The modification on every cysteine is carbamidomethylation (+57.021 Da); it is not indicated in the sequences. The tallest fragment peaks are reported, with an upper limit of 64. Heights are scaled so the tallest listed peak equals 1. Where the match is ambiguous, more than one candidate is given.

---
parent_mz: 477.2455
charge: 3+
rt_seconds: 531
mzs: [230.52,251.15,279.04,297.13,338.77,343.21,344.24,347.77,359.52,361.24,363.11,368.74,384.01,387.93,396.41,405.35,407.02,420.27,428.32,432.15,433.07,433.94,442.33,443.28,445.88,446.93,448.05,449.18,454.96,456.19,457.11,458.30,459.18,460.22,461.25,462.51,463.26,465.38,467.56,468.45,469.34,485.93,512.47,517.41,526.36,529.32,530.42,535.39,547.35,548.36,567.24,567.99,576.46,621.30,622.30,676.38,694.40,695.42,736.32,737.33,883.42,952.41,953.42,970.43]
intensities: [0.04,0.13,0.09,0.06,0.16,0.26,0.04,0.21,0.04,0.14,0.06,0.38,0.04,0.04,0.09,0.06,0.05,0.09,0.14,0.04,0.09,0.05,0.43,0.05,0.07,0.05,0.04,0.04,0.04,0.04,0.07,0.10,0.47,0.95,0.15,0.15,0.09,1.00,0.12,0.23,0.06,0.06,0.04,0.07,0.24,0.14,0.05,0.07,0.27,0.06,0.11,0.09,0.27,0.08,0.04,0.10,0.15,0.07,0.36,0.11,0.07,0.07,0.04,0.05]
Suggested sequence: DYKDVDFSVLTK [99%]
Monoisotopic mass: 1428.7137 Da | Share of listed intensity explained: 59% | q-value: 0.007 | Source protein: Uncharacterized protein, isoform D (Dmel\CG31974, M9PDQ9) | Residues: 380-391 | Neutral mass: 1428.715 Da | Residues the ladder does not order: D1-Y2, L10-K12
Fragment annotation: 361.24 -> y_3; 460.22 -> y_4; 547.35 -> y_5; 694.40 -> y_6; 347.77 -> y_6^2+; 405.35 -> y_7^2+; 454.96 -> y_8^2+; 512.47 -> y_9^2+; 576.46 -> y_10^2+; 279.04 -> b_2; 621.30 -> b_5; 736.32 -> b_6; 368.74 -> b_6^2+; 883.42 -> b_7; 442.33 -> b_7^2+; 970.43 -> b_8; 485.93 -> b_8^2+; 535.39 -> b_9^2+; 343.21 -> y_3-H2O; 529.32 -> y_5-H2O; 676.38 -> y_6-H2O; 338.77 -> y_6-H2O^2+; 396.41 -> y_7-H2O^2+; 952.41 -> b_8-H2O; 526.36 -> b_9-H2O^2+; 251.15 -> a_2; 461.25 -> y_4 iso1; 530.42 -> y_5-H2O iso1; 548.36 -> y_5 iso1; 622.30 -> b_5 iso1; 695.42 -> y_6 iso1; 737.33 -> b_6 iso1

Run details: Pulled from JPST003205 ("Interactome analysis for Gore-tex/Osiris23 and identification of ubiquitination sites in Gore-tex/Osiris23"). This sample is of Drosophila melanogaster origin. The sample: strain: Schneider 2 (S2) cells; material: cultured cells; medium: Sf-900II serum-free medium. Peptides were produced with trypsin as the protease. Low-resolution MS/MS; allow 0.5 m/z on fragment masses.